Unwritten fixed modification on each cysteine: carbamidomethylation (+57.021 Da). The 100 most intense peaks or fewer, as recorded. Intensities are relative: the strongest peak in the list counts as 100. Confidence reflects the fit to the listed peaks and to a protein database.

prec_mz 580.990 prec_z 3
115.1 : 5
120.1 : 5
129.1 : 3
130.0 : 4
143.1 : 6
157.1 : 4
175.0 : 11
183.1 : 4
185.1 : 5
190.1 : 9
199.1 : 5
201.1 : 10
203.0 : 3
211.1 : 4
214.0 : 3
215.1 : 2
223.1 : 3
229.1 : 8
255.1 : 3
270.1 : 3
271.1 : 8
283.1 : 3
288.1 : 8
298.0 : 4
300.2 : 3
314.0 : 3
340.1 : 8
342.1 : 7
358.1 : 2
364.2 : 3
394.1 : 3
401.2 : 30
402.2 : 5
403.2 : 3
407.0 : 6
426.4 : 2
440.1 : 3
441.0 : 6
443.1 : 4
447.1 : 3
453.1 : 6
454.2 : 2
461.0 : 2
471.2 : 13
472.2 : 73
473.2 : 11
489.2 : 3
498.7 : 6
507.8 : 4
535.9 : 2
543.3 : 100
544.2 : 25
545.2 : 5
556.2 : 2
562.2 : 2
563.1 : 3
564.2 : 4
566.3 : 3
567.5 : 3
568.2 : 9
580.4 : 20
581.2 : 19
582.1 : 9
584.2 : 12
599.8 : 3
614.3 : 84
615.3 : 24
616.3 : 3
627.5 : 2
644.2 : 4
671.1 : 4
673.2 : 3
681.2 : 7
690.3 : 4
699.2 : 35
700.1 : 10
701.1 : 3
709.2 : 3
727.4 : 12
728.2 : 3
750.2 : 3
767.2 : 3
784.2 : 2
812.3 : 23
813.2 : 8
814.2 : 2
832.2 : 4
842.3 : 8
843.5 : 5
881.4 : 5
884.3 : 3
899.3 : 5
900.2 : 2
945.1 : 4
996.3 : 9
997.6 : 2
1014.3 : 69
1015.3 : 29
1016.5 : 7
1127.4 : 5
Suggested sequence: MPLELDLSDLAAAILR (prob. 0.98)
Mods: none
Formula: C77H133N19O24S
Calculated mass: 1739.9492 Da
Matched intensity: 69%
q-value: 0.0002
Neutral mass: 1739.948 Da
Marked peaks:
| m/z | ion |
|---|---|
| 175.0 | y1 |
| 201.1 | y3²⁺ or a2 |
| 229.1 | b2 |
| 270.1 | y2-H2O |
| 271.1 | y2-NH3 |
| 288.1 | y2 |
| 342.1 | b3 |
| 401.2 | y3 |
| 402.2 | y3 isotope |
| 453.1 | b4-H2O |
| 471.2 | b4 |
| 472.2 | y4 |
| 473.2 | y4 isotope |
| 543.3 | y5 |
| 544.2 | y5 isotope |
| 584.2 | b5 |
| 614.3 | y6 |
| 615.3 | y6 isotope |
| 681.2 | b6-H2O |
| 699.2 | b6 |
| 700.1 | b6 isotope |
| 727.4 | y7 |
| 812.3 | b7 |
| 813.2 | b7 isotope |
| 881.4 | b8-H2O |
| 899.3 | b8 |
| 900.2 | b8 isotope |
| 996.3 | b9-H2O |
| 1014.3 | b9 |
| 1015.3 | b9 isotope |
| 1127.4 | b10 |

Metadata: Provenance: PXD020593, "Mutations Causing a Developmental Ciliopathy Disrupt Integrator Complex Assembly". Organisms in this study: Drosophila melanogaster and Homo sapiens. enzyme=trypsin. Spectrometer: Orbitrap Fusion. Low-resolution MS/MS; allow 0.5 m/z on fragment masses.